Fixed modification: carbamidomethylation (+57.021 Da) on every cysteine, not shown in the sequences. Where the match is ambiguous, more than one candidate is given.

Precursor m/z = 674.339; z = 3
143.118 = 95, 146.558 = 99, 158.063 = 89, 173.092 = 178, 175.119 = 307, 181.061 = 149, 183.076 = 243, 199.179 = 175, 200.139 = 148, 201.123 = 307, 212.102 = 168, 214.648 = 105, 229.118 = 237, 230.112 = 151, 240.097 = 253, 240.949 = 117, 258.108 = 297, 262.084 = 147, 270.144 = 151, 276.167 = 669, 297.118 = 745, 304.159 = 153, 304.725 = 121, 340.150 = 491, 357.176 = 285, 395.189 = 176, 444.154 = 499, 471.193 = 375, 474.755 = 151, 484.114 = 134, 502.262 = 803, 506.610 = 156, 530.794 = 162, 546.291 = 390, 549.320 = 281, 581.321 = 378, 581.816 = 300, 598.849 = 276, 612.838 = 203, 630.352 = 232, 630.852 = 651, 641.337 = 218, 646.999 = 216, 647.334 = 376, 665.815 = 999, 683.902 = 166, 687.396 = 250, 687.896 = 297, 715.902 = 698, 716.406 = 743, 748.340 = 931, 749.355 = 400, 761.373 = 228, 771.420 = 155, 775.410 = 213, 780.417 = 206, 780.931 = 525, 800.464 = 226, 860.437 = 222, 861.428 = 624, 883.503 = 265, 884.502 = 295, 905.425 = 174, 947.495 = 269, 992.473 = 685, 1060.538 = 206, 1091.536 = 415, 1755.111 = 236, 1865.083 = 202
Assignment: EANM[Oxidation]EGIVTIM[Oxidation]GLKPETR, probability 0.99
Calculated mass: 2019.9969 Da
Intensity explained: 42%
Backbone bonds with an ion: 12 of 17
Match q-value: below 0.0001
Neutral mass: 2019.995 Da
Residues whose order the peaks leave open: E1-M4, G12-L13, P15-E16
What each peak is: a2 173.092, y1 175.119, b2-H2O 183.076, y2 276.167, b3-H2O 297.118, b4-H2O 444.154, y4 502.262, y9++ 530.794, y10-CH4SO++ 549.320, y10++ 581.321, y11-CH4SO++ 598.849, y5 630.352, y11++ 630.852, y13-CH4SO++ 683.902, y12++ 687.396, y12++ isotope 687.896, y13++ 715.902, y13++ isotope 716.406, y14-H2O++ 771.420, y14++ 780.417, y7 800.464, y8-CH4SO 883.503, y8-CH4SO isotope 884.502, y8 947.495

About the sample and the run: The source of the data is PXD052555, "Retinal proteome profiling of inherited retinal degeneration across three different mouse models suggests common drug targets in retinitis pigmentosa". organism=Mus musculus. Sample details: material: retina; genotype: Pde6b rd10 homozygous; health: retinitis pigmentosa model; time: postnatal day 38; setting: dark rearing to postnatal day 28, then cyclic light rearing for 9 days; sex: male. The proteins underwent trypsin digestion. Setup: Q Exactive, HCD.